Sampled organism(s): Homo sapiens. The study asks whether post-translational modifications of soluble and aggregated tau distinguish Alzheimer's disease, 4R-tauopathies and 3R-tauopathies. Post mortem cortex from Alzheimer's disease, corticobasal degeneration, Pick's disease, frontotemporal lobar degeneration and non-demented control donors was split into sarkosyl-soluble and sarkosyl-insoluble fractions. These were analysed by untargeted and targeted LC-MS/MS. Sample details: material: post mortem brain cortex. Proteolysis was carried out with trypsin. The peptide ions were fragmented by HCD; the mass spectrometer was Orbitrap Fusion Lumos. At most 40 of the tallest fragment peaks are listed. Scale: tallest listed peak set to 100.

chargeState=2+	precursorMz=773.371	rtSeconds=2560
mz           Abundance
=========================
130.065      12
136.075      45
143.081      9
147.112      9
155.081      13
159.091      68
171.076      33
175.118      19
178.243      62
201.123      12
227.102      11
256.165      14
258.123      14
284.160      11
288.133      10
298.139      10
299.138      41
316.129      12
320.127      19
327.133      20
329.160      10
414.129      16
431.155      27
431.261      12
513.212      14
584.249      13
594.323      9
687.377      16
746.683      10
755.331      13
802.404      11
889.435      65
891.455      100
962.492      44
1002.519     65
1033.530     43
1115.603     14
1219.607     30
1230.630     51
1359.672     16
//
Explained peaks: y1 at 147.112, y4 at 431.261, y5 at 594.323, y8 at 891.455, y9 at 962.492, y10 at 1033.530, y11 at 1219.607, b2 at 327.133, b3 at 513.212, b4 at 584.249, a2 at 299.138, internal AA at 143.081, internal PE at 227.102, internal WA at 258.123, internal APE at 298.139, internal WAA at 329.160, Imm-Y at 136.075, Imm-W at 159.091
Peptide matches:
* YYWAAPEAYLGNK: 0.99
Modifications: none | Chemical formula: C75H100N16O20 | Share of listed intensity explained: 49% | Cleavages seen: 7 of 12 | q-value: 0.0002 | Protein's organism: Homo sapiens | Measured neutral mass: 1544.727 Da | Stretches of unproven order: P6-A8, L10-N12